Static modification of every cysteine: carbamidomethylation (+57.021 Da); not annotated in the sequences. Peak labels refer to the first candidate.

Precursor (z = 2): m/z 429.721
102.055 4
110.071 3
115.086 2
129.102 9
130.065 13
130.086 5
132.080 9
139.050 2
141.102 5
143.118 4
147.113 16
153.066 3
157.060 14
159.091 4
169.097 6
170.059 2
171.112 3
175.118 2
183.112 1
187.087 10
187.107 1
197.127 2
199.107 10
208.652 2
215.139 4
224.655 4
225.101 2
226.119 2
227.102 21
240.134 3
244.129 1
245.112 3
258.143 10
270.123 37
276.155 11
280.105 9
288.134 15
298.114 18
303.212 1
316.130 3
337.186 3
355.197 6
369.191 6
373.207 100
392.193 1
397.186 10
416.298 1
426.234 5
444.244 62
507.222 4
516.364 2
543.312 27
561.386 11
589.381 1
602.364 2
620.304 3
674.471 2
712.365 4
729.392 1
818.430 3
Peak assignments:
m/z 147.113: y1 +K
m/z 276.155: y2 +E
m/z 373.207: y3 +P
m/z 444.244: y4 +A
m/z 543.312: y5 +V
m/z 729.392: y6 +W
m/z 316.130: b2 +EW
m/z 129.102: y1-H2O
m/z 130.086: y1-NH3
m/z 258.143: y2-H2O
m/z 355.197: y3-H2O
m/z 426.234: y4-H2O
m/z 712.365: y6-NH3
m/z 397.186: b3-H2O
m/z 102.055: a1
m/z 288.134: a2
m/z 141.102: internal-AP-CO
m/z 143.118: internal-VA-CO
m/z 169.097: internal-AP
m/z 171.112: internal-VA
m/z 199.107: internal-PE-CO
m/z 227.102: internal-PE
m/z 159.091: immonium W
Best candidate: EWVAPEK, probability 99%
Modified residues: none | Molecular formula: C40H59N9O12 | Monoisotopic mass: 857.4283 Da | Bonds covered: 6 of 6 | Precursor neutral mass: 857.427 Da | Stretches of unproven order: none

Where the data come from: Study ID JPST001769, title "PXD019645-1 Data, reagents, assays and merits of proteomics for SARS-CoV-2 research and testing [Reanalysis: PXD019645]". The protein sample was treated with trypsin for digestion. Note that the instrument was Orbitrap Fusion Lumos.